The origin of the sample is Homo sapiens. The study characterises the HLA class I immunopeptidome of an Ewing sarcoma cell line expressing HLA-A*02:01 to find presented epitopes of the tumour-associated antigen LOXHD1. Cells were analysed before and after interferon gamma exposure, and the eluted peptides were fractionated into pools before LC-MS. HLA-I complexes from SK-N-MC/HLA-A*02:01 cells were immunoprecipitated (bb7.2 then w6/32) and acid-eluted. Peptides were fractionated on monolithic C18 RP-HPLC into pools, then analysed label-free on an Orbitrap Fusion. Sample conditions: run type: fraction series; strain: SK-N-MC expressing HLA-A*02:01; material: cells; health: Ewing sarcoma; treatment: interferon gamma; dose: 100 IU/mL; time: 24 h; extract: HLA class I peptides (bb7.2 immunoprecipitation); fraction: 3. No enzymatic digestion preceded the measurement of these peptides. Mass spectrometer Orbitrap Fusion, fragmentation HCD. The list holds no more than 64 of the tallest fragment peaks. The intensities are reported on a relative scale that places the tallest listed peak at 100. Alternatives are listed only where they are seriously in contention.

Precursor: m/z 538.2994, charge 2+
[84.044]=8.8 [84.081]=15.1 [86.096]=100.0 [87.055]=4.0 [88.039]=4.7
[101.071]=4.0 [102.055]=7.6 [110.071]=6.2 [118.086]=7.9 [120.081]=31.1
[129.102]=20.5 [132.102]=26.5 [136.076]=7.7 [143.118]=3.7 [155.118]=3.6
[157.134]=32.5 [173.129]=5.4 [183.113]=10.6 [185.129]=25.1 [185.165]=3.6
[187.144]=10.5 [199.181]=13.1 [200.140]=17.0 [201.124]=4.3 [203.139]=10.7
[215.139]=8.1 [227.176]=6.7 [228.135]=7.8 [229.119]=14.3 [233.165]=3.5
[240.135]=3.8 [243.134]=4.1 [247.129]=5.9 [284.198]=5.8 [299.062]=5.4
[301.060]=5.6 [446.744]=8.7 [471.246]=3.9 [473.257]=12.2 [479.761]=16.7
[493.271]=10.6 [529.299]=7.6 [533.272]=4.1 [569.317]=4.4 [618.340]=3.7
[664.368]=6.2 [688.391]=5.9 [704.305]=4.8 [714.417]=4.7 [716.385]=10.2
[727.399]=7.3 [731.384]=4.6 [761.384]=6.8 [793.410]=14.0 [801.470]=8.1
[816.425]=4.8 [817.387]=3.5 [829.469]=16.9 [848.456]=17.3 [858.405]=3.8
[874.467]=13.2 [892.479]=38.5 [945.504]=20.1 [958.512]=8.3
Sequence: NLGRQFLEV (99%)
Mods: none
Chemical formula: C48H78N14O14
Theoretical neutral mass: 1074.5822 Da
Explained intensity: 42%
Bond coverage: 5 of 8
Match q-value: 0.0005
Observed mass: 1074.584 Da
Order not shown by the fragments: N1-L2, G3-Q5
Peak assignments:
ion	m/z
L/I immonium	86.096
F immonium	120.081
y7	848.456
a2	200.140
b7	829.469
b8²⁺	479.761
y2-H2O	229.119
b6	716.385
E-H2O immonium	84.044
b8	958.512
a7	801.470
y1	118.086
b2	228.135
precursor-H2O²⁺	529.299
E immonium	102.055
a6	688.391
y2	247.129
b5	569.317
Q immonium	101.071
a1	87.055
b8-NH3²⁺	471.246
Another precursor seems to contribute: ALVEKGEFAL, 2+, precursor 538.80. Ions: y1 132.102, b2 185.129, y2 203.139, b3 284.198, y6 664.368, b7 727.399, y7 793.410, b8 874.467, y8 892.479, b9 945.504